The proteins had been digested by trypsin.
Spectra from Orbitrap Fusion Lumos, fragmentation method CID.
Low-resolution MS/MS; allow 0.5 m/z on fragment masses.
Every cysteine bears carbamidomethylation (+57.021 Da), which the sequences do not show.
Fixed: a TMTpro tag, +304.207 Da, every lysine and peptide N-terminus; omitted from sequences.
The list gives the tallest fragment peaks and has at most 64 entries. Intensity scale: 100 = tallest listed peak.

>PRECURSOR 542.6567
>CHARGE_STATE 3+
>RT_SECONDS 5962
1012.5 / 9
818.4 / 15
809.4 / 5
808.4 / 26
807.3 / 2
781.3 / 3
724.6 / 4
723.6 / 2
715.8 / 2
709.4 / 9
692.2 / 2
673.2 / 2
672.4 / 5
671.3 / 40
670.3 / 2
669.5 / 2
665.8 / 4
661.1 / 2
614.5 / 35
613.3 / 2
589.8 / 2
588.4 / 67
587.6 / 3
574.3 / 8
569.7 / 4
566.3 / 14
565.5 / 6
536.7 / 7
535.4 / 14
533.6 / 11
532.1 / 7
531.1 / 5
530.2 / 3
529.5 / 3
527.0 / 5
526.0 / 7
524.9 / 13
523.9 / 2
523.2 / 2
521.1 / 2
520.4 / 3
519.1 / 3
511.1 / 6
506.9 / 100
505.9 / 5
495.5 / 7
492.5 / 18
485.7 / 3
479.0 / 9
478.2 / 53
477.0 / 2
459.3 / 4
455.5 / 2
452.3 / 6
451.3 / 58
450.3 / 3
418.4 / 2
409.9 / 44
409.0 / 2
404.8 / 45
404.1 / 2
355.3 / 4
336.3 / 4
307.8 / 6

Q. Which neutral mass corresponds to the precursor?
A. Result 1624.948 Da; calc: (m/z − 1.00728) × 3.

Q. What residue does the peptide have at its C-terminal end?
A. K = lysine.

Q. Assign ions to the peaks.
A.
451.3,y1 +K
614.5,y2 +Y
671.3,y3 +G
818.4,y4 +F
409.9,y4(2+)
459.3,y5(2+) +V
709.4,b3 +LQY
808.4,b4 +V
404.8,b4(2+)
478.2,b5(2+) +F
1012.5,b6 +G
506.9,b6(2+)
588.4,b7(2+) +Y
452.3,y1 isotope
672.4,y3 isotope
809.4,b4 isotope

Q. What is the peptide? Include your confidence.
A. LQYVFGYK [very strong]

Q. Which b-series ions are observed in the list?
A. b3, b4, b5, b6 and b7.